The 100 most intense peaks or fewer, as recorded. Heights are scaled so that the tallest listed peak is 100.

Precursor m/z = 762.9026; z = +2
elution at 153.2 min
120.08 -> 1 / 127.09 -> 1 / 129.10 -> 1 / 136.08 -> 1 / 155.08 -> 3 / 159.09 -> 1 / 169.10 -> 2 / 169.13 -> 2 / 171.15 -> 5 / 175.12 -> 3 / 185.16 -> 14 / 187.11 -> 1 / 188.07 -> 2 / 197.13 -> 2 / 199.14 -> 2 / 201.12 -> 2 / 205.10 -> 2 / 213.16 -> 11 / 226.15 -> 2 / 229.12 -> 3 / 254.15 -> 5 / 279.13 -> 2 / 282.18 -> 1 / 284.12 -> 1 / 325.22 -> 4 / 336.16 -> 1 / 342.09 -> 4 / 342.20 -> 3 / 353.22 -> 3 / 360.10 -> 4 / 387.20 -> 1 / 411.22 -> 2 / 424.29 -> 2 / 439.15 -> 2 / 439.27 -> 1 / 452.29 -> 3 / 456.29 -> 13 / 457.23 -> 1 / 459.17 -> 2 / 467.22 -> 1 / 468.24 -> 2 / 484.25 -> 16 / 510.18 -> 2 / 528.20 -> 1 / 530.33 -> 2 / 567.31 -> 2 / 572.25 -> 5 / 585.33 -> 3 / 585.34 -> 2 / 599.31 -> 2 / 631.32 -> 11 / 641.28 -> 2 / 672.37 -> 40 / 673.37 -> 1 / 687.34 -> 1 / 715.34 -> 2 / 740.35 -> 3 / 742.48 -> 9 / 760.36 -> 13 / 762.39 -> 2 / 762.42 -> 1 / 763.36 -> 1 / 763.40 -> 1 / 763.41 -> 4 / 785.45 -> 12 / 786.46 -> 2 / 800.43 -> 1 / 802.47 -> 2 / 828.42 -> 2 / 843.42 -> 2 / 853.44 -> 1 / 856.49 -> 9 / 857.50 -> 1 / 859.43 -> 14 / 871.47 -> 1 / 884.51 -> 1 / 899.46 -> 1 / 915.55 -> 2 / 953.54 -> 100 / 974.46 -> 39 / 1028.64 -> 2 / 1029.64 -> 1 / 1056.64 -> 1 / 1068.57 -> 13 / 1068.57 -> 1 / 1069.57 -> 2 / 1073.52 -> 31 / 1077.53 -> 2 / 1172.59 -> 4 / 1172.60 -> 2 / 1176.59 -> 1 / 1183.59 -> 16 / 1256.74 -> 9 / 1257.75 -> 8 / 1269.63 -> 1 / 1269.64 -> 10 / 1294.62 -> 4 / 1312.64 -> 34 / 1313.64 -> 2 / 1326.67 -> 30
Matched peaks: immonium F = 120.08, a2 = 171.15, y1 = 175.12, b2 = 199.14, VGP internal = 254.15, a4 = 325.22, b4 = 353.22, y3 = 387.20, PVVD internal = 411.22, a5 = 424.29, b5 = 452.29, y4-NH3 = 467.22, y4 = 484.25, y5 = 631.32, y6 = 760.36, y7 = 859.43, y8 = 974.46, y9 = 1073.52, y10 = 1172.60, y11 = 1269.64, y12 = 1326.67
Candidate peptides: {"VVGPVVDVEFPPDR": "90%"}
Chemical formula: C70H109N17O21
Error: -5.1 ppm
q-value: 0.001
Protein match: ATP synthase subunit beta (atpD, A0A857A8Q1)
Organism: Schaalia odontolytica
Observed mass: 1523.791 Da
Residues whose order the peaks leave open: P12-D13

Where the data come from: organism=Schaalia odontolytica. The proteins were cleaved with trypsin. The mass spectrometer was Orbitrap Fusion.